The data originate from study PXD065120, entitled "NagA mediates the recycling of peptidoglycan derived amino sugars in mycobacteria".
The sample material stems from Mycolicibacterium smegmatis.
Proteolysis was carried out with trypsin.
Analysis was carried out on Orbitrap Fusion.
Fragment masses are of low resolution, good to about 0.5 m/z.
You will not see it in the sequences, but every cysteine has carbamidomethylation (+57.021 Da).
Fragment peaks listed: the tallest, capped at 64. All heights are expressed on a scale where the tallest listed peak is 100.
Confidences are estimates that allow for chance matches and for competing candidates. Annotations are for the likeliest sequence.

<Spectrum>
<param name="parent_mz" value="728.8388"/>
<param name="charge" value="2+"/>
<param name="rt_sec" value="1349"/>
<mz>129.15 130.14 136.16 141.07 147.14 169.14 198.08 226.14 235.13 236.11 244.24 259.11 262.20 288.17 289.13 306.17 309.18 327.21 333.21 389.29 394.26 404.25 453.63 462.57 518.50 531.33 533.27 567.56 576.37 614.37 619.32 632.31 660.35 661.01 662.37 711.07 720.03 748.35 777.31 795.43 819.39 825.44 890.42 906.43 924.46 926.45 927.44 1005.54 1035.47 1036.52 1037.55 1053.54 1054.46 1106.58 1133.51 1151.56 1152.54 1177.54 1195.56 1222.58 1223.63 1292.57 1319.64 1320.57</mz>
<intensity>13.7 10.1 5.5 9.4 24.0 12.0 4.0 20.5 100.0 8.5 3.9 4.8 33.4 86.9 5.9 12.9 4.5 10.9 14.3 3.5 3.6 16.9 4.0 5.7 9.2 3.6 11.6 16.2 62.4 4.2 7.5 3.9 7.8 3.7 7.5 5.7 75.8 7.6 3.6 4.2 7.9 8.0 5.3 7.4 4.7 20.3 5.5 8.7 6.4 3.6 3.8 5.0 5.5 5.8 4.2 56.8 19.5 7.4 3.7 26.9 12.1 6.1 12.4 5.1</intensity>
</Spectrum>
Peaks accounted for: 147.14 y1 +K; 262.20 y2 +D; 333.21 y3 +A; 404.25 y4 +A; 533.27 y5 +E; 662.37 y6 +E; 825.44 y7 +Y; 926.45 y8 +T; 1054.46 y9 +Q; 1151.56 y10 +P; 576.37 y10(2+); 1222.58 y11 +A; 1319.64 y12 +P; 660.35 y12(2+); 235.13 b2 +HP; 306.17 b3 +A; 531.33 b5 +PQ; 632.31 b6 +T; 795.43 b7 +Y; 924.46 b8 +E; 1053.54 b9 +E; 1195.56 b11 +AA; 129.15 y1-H2O; 244.24 y2-H2O; 1037.55 y9-NH3; 1133.51 y10-H2O; 567.56 y10-H2O(2+); 288.17 b3-H2O; 614.37 b6-H2O; 777.31 b7-H2O; 906.43 b8-H2O; 1035.47 b9-H2O; 1106.58 b10-H2O; 1177.54 b11-H2O; 1292.57 b12-H2O; 720.03 parent-H2O(2+); 136.16 Imm-Y; 927.44 y8+i; 1152.54 y10+i; 1223.63 y11+i; 1320.57 y12+i
Hits:
* HPAPQTYEEAADK, 0.99
Precursor mass error: +0.0 ppm
Explained intensity: 82%
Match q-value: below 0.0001
Protein's organism: Mycolicibacterium smegmatis
Measured neutral mass: 1455.663 Da
Residues whose order the peaks leave open: none